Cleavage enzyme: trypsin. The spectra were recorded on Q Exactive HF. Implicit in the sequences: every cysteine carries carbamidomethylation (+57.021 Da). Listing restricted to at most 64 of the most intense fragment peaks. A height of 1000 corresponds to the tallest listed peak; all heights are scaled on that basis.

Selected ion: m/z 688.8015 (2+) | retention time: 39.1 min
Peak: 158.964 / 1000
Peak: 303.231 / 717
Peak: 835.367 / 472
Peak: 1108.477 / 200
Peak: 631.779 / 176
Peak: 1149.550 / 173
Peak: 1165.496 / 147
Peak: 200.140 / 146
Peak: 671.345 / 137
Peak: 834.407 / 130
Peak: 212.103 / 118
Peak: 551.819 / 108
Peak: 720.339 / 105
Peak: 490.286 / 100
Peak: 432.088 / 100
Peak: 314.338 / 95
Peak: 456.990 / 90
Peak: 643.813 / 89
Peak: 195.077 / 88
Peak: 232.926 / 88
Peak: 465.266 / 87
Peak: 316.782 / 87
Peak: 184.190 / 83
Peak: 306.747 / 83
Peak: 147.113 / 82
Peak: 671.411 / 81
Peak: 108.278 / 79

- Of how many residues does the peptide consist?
  Residue count: 12.

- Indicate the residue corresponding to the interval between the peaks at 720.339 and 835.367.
  Taking the difference yields 115.028, in agreement with aspartate (D), residue mass 115.027.

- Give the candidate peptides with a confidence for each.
  1. NPGSWDDDTLEK - 99%

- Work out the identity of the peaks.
  147.113	y1
195.077	b2-NH3
212.103	b2
490.286	y4
631.779	y11^2+
720.339	y6
835.367	y7
1108.477	y9
1165.496	y10

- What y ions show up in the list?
  y1, y4, y6, y7, y9, y10 and y11.

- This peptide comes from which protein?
  Magnesium-chelatase subunit ChlD (chlD, P72772), residues 77 to 88.

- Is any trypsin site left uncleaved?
  Missed cleavages: none.